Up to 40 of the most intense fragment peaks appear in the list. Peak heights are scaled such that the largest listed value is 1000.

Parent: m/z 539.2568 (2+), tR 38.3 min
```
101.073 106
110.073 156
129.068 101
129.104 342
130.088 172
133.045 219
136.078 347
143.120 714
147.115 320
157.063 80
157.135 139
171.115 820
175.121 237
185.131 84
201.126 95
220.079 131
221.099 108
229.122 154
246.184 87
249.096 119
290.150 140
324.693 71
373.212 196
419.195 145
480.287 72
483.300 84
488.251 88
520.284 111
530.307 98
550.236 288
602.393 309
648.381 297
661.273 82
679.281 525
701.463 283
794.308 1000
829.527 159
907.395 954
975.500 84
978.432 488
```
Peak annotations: 175.121 -> y1+ +R; 290.150 -> y2+ +D; 419.195 -> y3+ +E; 550.236 -> y4+ +M; 679.281 -> y5+ +E; 794.308 -> y6+ +D; 907.395 -> y7+ +L; 978.432 -> y8+ +A; 171.115 -> b2+ +VA; 661.273 -> y5-H2O+; 143.120 -> a2+; 157.135 -> internal AL-CO; 185.131 -> internal AL; 201.126 -> internal LD-CO; 229.122 -> internal LD
Call: VALDEMEDR [0.99]
Mods: none | Elemental formula: C43H72N12O18S | Calculated mass: 1076.4808 Da | Precursor mass error: +16.9 ppm | Bonds covered: 8 of 8 | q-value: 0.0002 | Protein match: Protein GrpE (grpE, A0AAW9JZN9) | Protein's organism: Carnobacterium maltaromaticum | Measured neutral mass: 1076.499 Da

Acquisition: Conditions of this sample: material: bacterial cells; medium: meat simulation medium; time: exponential growth phase. The protein sample was treated with trypsin for digestion. The instrument in this experiment was Q Exactive HF-X; ions were fragmented by HCD.